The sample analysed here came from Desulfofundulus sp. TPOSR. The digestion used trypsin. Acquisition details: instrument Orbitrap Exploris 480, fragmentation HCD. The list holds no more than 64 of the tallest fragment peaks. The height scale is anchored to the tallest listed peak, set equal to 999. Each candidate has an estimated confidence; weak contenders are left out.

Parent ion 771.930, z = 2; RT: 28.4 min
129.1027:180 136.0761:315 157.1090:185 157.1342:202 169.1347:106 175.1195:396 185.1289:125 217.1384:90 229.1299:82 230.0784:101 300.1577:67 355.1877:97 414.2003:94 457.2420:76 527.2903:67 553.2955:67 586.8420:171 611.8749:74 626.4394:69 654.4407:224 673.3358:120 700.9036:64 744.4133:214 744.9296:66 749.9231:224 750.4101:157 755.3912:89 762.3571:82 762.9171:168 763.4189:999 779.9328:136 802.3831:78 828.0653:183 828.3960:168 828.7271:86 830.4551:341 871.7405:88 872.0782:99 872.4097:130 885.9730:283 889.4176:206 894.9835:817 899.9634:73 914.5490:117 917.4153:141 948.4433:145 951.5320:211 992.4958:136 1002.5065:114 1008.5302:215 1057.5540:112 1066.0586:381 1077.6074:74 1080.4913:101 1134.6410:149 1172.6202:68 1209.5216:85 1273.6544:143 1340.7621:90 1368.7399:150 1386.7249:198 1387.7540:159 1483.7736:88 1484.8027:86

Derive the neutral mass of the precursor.
1541.845 Da; that is (m/z − 1.00728) times 2.

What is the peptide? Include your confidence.
RITAVLPYYGYAR
Confidence: almost certain, 99%

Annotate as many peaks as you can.
imm Y = 136.08, y1-H2O = 157.11, y1 = 175.12, y2-NH3 = 229.13, a6 = 626.44, b6 = 654.44, p-H2O(2+) = 762.92, p-NH3(2+) = 763.42, y7-NH3 = 872.41, y7 = 889.42, b8 = 914.55, y8 = 1002.51, b9 = 1077.61, b10 = 1134.64, y10 = 1172.62, y11 = 1273.65, b12 = 1368.74, y12 = 1386.72

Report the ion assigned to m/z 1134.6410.
The peak at m/z 1134.6410 is b10: the first 10 residues (RITAVLPYYG), charge 1+.

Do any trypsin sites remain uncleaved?
1, namely after R1.